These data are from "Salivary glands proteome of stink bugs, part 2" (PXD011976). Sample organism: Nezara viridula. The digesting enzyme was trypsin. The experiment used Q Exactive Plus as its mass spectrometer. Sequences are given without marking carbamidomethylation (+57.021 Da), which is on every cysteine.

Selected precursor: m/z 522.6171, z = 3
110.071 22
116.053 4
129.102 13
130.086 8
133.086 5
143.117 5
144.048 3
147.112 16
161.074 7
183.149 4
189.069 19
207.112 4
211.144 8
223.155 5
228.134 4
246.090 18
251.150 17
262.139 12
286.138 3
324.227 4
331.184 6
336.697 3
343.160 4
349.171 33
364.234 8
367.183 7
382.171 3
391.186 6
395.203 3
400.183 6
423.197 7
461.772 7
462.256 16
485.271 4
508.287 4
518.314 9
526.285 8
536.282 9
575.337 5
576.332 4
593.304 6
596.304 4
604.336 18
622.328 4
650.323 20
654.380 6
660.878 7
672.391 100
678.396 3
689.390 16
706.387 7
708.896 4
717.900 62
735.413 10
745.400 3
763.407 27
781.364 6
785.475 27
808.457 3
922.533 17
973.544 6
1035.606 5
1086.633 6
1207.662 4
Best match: MGGLGDLHIPLLSDK - 0.99
Modified residues: none | Formula: C69H116N18O21S | Intensity explained: 76% | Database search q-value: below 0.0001 | Protein: thioredoxin-dependent peroxiredoxin (NEZAVI_LOCUS12625, A0A9P0HLF2) | Protein positions: 91-105 | Precursor neutral mass: 1564.829 Da | Residues whose order the peaks leave open: G5-D6
Annotation: 147.112 is y1, 262.139 is y2, 349.171 is y3, 462.256 is y4, 575.337 is y5, 672.391 is y6, 336.697 is y6++, 785.475 is y7, 922.533 is y8, 461.772 is y8++, 518.314 is y9++, 1207.662 is y11, 604.336 is y11++, 660.878 is y12++, 689.390 is y13++, 717.900 is y14++, 189.069 is b2, 246.090 is b3, 781.364 is b8, 391.186 is b8++, 129.102 is y1-H2O, 130.086 is y1-NH3, 654.380 is y6-H2O, 708.896 is y14-H2O++, 161.074 is a2, 183.149 is int. IP-CO, 211.144 is int. IP, 223.155 is int. LH-CO, 228.134 is int. GGL, 251.150 is int. LH, 286.138 is int. LGD, 324.227 is int. IPL, 343.160 is int. GLGD, 364.234 is int. LHI, 423.197 is int. GDLH, 526.285 is int. PLLSD, 110.071 is immonium H